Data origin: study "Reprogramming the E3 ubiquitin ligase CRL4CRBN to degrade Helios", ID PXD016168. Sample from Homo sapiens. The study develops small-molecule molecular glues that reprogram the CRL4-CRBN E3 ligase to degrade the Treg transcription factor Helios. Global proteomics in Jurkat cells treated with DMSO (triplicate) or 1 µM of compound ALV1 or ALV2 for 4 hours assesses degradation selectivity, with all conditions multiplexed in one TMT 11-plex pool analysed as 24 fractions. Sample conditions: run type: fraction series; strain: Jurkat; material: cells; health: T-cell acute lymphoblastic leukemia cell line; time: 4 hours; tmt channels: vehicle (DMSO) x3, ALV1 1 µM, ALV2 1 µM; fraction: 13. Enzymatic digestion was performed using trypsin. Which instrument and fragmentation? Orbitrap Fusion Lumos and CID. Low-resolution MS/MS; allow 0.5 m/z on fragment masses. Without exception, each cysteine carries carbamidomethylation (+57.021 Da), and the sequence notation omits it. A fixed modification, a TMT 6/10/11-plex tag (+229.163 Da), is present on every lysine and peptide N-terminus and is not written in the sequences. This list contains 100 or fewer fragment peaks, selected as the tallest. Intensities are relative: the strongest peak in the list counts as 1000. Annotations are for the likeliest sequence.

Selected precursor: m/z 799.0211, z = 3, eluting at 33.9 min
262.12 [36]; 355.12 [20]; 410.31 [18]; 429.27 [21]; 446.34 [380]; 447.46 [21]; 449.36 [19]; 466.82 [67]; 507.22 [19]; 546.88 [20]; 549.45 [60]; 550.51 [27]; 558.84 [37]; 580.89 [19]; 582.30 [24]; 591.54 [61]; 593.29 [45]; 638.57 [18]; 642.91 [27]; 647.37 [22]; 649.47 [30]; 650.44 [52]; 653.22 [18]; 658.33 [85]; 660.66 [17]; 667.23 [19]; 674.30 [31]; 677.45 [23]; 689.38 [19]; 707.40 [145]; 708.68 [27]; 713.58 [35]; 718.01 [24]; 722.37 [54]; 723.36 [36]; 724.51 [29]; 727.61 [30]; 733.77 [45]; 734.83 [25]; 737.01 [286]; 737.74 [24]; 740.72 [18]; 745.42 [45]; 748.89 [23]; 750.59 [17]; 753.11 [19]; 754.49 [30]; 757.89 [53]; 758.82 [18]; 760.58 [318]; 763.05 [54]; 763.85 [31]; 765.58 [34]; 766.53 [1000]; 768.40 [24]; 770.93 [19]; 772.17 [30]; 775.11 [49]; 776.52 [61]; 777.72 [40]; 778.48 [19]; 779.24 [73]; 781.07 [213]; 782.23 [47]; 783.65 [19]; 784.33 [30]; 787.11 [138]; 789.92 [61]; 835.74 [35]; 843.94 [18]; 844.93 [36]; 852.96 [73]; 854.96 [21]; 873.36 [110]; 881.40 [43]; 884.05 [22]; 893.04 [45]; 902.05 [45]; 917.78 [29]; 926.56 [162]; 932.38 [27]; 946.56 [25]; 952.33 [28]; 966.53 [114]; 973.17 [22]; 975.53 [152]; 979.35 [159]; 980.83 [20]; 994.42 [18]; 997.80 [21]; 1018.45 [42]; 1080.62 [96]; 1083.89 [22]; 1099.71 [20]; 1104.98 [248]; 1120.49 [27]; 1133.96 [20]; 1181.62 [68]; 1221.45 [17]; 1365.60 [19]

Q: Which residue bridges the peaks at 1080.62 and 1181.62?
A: The observed gap, 101.00, agrees with the residue mass of threonine (T), 101.05.

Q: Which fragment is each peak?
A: 446.34 = y(4); 593.29 = y(5); 650.44 = y(6); 707.40 = y(7); 466.82 = y(9) 2+; 658.33 = y(12) 2+; 722.37 = y(13) 2+; 757.89 = y(14) 2+; 549.45 = b(3); 1080.62 = b(9); 1181.62 = b(10); 781.07 = b(13) 2+; 873.36 = b(15) 2+; 902.05 = b(16) 2+; 429.27 = y(4)-NH3; 558.84 = y(11)-H3PO4 2+; 776.52 = b(6)-H2O; 852.96 = b(16)-H3PO4 2+; 926.56 = b(17)-H3PO4 2+; 966.53 = b(17)-H2O 2+; 766.53 = prec-H3PO4 3+; 447.46 = y(4) 13C

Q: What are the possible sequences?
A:
1. TAFGTSSAQTDS[Phospho]PQGGM[Oxidation]PSSR (prob. 0.95)